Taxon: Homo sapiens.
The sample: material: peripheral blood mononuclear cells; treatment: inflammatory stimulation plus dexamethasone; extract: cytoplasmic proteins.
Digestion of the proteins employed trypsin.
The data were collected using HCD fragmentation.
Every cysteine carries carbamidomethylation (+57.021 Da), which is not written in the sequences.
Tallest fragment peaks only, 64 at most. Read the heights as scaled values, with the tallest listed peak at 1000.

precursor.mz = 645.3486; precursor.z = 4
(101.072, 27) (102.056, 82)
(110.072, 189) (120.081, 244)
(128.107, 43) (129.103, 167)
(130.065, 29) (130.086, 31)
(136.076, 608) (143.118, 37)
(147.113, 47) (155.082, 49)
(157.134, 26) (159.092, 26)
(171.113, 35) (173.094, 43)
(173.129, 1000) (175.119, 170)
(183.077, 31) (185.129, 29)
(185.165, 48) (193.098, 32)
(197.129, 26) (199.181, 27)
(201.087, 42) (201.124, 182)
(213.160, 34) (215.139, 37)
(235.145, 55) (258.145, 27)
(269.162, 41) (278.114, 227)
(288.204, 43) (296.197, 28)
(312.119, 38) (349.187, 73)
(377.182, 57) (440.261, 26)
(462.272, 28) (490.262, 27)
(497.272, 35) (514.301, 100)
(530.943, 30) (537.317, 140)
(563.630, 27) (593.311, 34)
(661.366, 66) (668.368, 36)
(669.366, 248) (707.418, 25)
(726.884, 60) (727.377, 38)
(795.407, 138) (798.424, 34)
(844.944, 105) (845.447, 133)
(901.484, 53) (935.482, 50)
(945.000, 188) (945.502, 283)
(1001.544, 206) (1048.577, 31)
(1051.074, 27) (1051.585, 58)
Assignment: SLGGYVLSLVHDVRFHHFPIER
Conf.: 0.99
Chemical formula: C120H180N34O30 | Calculated monoisotopic mass: 2577.3605 Da | Precursor mass error: +1.9 ppm | Intensity explained: 77% | Cleavages seen: 15 of 21 | Measured neutral mass: 2577.365 Da | Stretches of unproven order: S1-L2, G4-Y5, V13-F15, P19-E21
Peak identities: y1 175.119 | y4 514.301 | y5 661.366 | y6 798.424 | y7 935.482 | y10^2+ 669.366 | y11^2+ 726.884 | y12^2+ 795.407 | y13^2+ 844.944 | y13^3+ 563.630 | y14^2+ 901.484 | y15^2+ 945.000 | y16^2+ 1001.544 | y17^2+ 1051.074 | b2 201.124 | b3 258.145 | y4-NH3 497.272 | a2 173.129 | internal LG-CO 143.118 | internal LG 171.113 | internal VL-CO 185.165 | internal VL 213.160 | internal GGY 278.114 | internal GGYV 377.182 | immonium E 102.056 | immonium H 110.072 | immonium F 120.081 | immonium Y 136.076 | y13^2+ iso1 845.447 | y15^2+ iso1 945.502 | y17^2+ iso1 1051.585